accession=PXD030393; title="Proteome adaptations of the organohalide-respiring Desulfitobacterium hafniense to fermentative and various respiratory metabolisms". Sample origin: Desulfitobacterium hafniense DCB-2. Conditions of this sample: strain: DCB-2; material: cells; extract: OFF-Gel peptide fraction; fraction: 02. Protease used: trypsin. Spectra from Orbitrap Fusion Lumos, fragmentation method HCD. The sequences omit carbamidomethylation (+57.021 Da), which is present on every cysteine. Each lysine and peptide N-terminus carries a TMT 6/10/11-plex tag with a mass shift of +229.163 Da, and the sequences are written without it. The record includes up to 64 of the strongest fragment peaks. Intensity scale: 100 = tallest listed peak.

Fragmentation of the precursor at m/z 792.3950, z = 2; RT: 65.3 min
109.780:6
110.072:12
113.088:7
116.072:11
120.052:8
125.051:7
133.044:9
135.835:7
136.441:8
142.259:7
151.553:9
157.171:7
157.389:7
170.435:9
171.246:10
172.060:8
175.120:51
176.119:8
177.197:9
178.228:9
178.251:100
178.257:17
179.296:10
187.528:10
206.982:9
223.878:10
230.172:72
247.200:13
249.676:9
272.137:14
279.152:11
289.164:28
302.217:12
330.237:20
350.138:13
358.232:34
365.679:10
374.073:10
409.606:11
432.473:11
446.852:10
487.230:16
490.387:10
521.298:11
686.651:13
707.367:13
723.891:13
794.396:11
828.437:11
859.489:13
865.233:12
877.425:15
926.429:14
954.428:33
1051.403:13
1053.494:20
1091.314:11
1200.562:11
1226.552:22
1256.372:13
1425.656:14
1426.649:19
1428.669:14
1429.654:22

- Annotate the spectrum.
  175.120: y1
289.164: y2
877.425: y7
1226.552: y10
358.232: b1
521.298: b2
707.367: b4
794.396: b5
954.428: b6
1053.494: b7
272.137: y2-NH3
330.237: a1
926.429: a6
350.138: int(YGE)
133.044: immonium C(cam)
230.172: tag ion

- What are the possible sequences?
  {"QYGESCVLENR": "99%"}

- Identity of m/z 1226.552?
  Identity of m/z 1226.552: y10 - the last 10 residues (YGESCVLENR), charge 1+.